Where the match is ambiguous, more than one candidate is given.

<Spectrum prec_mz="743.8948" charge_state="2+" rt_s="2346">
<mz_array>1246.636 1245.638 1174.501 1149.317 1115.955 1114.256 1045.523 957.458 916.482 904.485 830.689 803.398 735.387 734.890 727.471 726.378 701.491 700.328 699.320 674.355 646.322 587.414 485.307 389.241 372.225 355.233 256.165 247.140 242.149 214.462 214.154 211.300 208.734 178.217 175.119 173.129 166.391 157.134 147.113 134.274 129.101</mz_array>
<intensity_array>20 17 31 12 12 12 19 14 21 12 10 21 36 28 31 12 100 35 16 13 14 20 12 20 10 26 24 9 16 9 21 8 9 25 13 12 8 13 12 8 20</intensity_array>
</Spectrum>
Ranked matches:
  QLSLELEKEQNR | 99%
Mods: none; Formula: C62H107N19O23; Calculated monoisotopic mass: 1485.7787 Da; Mass error: -2.5 ppm; Intensity explained: 29%; Source protein: Coiled-coil domain-containing protein 127 (CCDC127, Q96BQ5); Position in protein: 87-98; Measured neutral mass: 1485.775 Da; Residues the ladder does not order: Q1-L2, S3-L4, K8-N11
What each peak is: 735.387 (p-NH3++), 734.890 (p-H2O++), 803.398 (y6), 916.482 (y7), 214.154 (a2), 1246.636 (y10 isotope), 1045.523 (y8), 1245.638 (y10), 242.149 (b2), 175.119 (y1), 674.355 (y5)

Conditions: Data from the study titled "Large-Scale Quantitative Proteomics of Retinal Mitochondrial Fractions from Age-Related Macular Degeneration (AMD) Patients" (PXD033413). This sample is of Homo sapiens origin. The sample: material: retinal pigment epithelium, organelle-enriched fraction; clinical group: early AMD (Minnesota Grading System stage 2). Digestion was done with trypsin. Instrument used: Orbitrap Fusion Lumos.